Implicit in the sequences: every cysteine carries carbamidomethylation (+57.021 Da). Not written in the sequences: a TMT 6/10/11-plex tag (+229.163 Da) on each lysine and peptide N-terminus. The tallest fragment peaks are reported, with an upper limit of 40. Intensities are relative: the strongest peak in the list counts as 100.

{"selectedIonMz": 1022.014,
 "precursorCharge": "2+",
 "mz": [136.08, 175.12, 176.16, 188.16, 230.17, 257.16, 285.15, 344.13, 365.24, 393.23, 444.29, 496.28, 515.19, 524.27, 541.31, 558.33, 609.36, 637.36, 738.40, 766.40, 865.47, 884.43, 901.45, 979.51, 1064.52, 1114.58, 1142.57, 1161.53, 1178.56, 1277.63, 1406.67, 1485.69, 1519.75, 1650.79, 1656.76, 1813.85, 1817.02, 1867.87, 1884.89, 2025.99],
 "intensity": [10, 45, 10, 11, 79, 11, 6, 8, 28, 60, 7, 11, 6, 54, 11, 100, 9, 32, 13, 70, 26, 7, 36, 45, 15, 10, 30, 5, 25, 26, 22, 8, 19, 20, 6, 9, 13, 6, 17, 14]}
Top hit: YMLEVNYPMDNGIVR
Confidence: 0.99
Modified residues: only the fixed ones
Elemental formula: C88[13C]4H144N21[15N]O26S2
Theoretical neutral mass: 2042.0168 Da
Bond coverage: 11 of 14
Species: Nematostella vectensis
Measured neutral mass: 2042.013 Da
Stretches of unproven order: P8-D10, I13-V14
Labelled peaks:
y1 +R	175.12
y4 +GIV	444.29
y5 +N	558.33
y8 +PMD	901.45
y9 +Y	1064.52
y10 +N	1178.56
y11 +V	1277.63
y12 +E	1406.67
y13 +L	1519.75
y14 +M	1650.79
b1 +Y	393.23
b2 +M	524.27
b3 +L	637.36
b4 +E	766.40
b5 +V	865.47
b6 +N	979.51
b7 +Y	1142.57
b10 +PMD	1485.69
b12 +NG	1656.76
y2-17	257.16
y5-17	541.31
y8-17	884.43
y10-17	1161.53
a1	365.24
a2	496.28
a3	609.36
a4	738.40
a7	1114.58
internal NGI	285.15
internal PMD	344.13
internal PMDNG	515.19
imm(Y)	136.08
tag ion	230.17

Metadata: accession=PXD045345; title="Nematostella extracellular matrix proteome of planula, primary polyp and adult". The sample is from Nematostella vectensis. Experimental condition: material: decellularized mesoglea (extracellular matrix). Protease: trypsin. The instrument in this experiment was Q Exactive.